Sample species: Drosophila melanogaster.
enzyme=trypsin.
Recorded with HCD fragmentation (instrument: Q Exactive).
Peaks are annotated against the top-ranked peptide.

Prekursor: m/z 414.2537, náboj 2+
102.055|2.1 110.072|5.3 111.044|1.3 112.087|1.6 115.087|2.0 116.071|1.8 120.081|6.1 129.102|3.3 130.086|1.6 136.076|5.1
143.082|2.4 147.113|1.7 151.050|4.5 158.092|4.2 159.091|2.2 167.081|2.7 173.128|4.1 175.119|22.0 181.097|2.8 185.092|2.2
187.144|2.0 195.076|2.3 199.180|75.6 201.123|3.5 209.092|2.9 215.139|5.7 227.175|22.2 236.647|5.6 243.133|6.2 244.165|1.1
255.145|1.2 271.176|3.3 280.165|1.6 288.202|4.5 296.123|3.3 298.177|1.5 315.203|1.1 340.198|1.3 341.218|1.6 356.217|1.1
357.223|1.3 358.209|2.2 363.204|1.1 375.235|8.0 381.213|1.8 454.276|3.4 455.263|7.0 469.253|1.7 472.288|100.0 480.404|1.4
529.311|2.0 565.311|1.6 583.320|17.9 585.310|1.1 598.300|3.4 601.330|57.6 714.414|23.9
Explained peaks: 472.288 -> y4+, 199.180 -> a2+, 601.330 -> y5+, 714.414 -> y6+, 227.175 -> b2+, 175.119 -> y1+, 583.320 -> y5-H2O+, 455.263 -> y4-NH3+, 243.133 -> internal-LE, 215.139 -> internal-LE-CO, 236.647 -> y4++, 158.092 -> y1-NH3+, 173.128 -> internal-SL-CO, 201.123 -> internal-SL, 454.276 -> y4-H2O+, 102.055 -> immonium E, 280.165 -> internal-SLP-H2O, 112.087 -> immonium R-NH3, 298.177 -> internal-SLP, 255.145 -> y2-NH3+, 356.217 -> b3+
Interpretation: ILESLPR
Assignment confidence: good, 90%
PTMs: none | Chemical formula: C37H66N10O11 | Theoretical neutral mass: 826.4913 Da | Precursor mass error: +1.9 ppm | Intensity explained: 80% | Cleavages seen: 4 of 6 | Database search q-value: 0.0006 | Source protein: Protein lines (lin, Q9V4Z9) | Protein's organism: Drosophila melanogaster | Order not shown by the fragments: S4-P6